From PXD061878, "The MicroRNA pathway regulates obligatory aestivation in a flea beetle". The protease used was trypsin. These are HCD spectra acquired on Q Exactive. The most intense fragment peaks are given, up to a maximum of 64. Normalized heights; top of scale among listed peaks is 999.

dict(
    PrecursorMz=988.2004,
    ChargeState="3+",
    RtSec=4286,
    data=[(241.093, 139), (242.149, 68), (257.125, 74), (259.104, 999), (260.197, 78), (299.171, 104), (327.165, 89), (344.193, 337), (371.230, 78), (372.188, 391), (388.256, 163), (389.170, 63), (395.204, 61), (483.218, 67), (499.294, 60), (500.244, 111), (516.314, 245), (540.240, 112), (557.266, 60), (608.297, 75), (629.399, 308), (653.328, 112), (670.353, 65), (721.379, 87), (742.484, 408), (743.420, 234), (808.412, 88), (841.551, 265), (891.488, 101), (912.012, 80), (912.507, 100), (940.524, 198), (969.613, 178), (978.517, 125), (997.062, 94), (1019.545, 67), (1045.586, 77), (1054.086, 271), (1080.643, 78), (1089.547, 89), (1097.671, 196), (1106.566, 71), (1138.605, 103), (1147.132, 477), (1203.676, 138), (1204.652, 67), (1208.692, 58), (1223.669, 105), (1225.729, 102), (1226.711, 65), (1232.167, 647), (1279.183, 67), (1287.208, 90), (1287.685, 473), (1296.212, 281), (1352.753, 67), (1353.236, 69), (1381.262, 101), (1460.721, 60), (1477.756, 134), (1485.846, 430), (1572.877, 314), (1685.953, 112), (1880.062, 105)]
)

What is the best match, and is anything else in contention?
NSGIQGLWNIGHLSPYQQQVLLQQIK
Estimated confidence: 0.99
Alternative assignments: none close

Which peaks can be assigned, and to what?
259.10 (b3) | 1147.13 (y19^2+) | 1287.69 (y22-NH3^2+) | 1485.85 (y12) | 742.48 (y6) | 372.19 (b4) | 344.19 (a4) | 1572.88 (y13) | 629.40 (y5) | 1296.21 (y22^2+) | 1054.09 (y18^2+) | 841.55 (y7) | 516.31 (y4) | 743.42 (y12^2+) | 940.52 (y16^2+) | 1097.67 (y9) | 969.61 (y8) | 388.26 (y3) | 241.09 (b3-H2O) | 1203.68 (y20^2+) | 1477.76 (b14) | 653.33 (b7-NH3) | 540.24 (b6-NH3) | 1685.95 (y14) | 500.24 (b5) | 1223.67 (y21-NH3^2+) | 299.17 (internal-GIQ) | 1138.61 (y19-NH3^2+) | 1225.73 (y10) | 1381.26 (y24^2+) | 912.51 (y15^2+ iso1) | 997.06 (y17^2+) | 1287.21 (y22-H2O^2+) | 912.01 (y15^2+) | 260.20 (y2) | 1080.64 (y9-NH3) | 371.23 (y3-NH3) | 257.13 (internal-QQ) | 242.15 (internal-IQ) | 1352.75 (y23^2+) | 483.22 (b5-NH3) | 670.35 (b7) | 395.20 (internal-GHLS) | 557.27 (b6) | 1460.72 (b14-NH3) | 1208.69 (y10-NH3)

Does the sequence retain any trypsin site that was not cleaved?
None.

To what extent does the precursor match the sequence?
Error -1.0 ppm vs. calculated m/z 988.2014.